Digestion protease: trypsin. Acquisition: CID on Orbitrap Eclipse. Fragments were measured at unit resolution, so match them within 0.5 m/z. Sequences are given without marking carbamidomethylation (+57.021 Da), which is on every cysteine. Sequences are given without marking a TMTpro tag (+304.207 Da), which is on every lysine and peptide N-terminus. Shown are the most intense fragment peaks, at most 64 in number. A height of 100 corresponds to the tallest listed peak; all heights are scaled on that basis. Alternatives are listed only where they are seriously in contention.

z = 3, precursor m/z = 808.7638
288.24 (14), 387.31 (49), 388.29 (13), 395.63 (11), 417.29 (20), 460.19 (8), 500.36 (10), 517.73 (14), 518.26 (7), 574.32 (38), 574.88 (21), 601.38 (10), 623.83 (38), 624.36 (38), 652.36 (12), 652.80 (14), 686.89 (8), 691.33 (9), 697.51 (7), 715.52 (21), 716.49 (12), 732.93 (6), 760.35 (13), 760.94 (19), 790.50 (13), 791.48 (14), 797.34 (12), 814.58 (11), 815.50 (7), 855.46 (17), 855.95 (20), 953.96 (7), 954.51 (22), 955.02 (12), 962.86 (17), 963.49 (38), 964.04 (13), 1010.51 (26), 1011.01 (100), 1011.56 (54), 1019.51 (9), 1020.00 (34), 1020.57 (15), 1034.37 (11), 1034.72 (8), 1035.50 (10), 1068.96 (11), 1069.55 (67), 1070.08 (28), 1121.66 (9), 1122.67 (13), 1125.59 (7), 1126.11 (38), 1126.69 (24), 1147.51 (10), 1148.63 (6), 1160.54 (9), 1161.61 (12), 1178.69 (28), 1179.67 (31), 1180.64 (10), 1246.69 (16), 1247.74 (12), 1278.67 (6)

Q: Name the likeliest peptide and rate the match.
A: ADEAVEDLVGCFVNTLVLR (very strong)

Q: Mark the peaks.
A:
y2 288.24
y3 387.31
y3 13C 388.29
y4 500.36
b8 2+ 574.32
y5 601.38
b9 2+ 623.83
b10 2+ 652.80
b4 691.33
y6-H2O 697.51
y6 715.52
y6 13C 716.49
b5 790.50
y7 814.58
y7 13C 815.50
b13 2+ 855.46
b15-H2O 2+ 953.96
b15 2+ 962.86
b16-H2O 2+ 1010.51
b16 2+ 1020.00
b7 1034.37
b17 2+ 1068.96
y9 1121.66
b18 2+ 1125.59
b8 1147.51
b8 13C 1148.63
y10 1178.69
b9 1246.69
b9 13C 1247.74

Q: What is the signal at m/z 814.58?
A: The peak at m/z 814.58 comes from y7, that is, the last 7 residues (VNTLVLR), charge 1+.

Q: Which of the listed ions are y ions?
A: y2, y3, y4, y5, y6, y7, y9 and y10.

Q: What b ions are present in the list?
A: b4, b5, b7, b8, b9, b10, b13, b15, b16, b17 and b18.